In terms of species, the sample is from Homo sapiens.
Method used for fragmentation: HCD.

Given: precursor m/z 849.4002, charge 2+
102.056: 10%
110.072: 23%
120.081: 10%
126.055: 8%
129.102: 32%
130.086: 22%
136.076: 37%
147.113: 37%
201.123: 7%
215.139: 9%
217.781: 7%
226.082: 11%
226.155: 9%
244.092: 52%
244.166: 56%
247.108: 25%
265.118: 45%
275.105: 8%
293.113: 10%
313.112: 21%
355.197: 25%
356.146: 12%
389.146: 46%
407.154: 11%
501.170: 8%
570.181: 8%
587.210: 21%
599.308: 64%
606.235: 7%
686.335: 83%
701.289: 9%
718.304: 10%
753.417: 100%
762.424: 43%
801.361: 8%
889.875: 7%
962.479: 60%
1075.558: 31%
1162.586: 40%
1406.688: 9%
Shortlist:
- EYNESLLYSPEEPK: 99%
Mods: none
Formula: C76H112N16O28
Calculated mass: 1696.7832 Da
Precursor error: +1.6 ppm
Intensity explained: 69%
Backbone bonds with an ion: 9 of 13
Protein's organism: Homo sapiens
Residues whose order the peaks leave open: E1-Y2, L7-Y8, P10-E12
Annotation:
y1: 147.11
y2: 244.17
y5: 599.31
y6: 686.34
y8: 962.48
y9: 1075.56
y10: 1162.59
b2: 293.11
b3: 407.15
y1-H2O: 129.10
y1-NH3: 130.09
y2-H2O: 226.16
y3-H2O: 355.20
b2-H2O: 275.11
b3-H2O: 389.15
b6-H2O: 718.30
a1: 102.06
a2: 265.12
int(SL): 201.12
int(NE-H2O): 226.08
int(NE): 244.09
int(PEE): 356.15
immonium Y: 136.08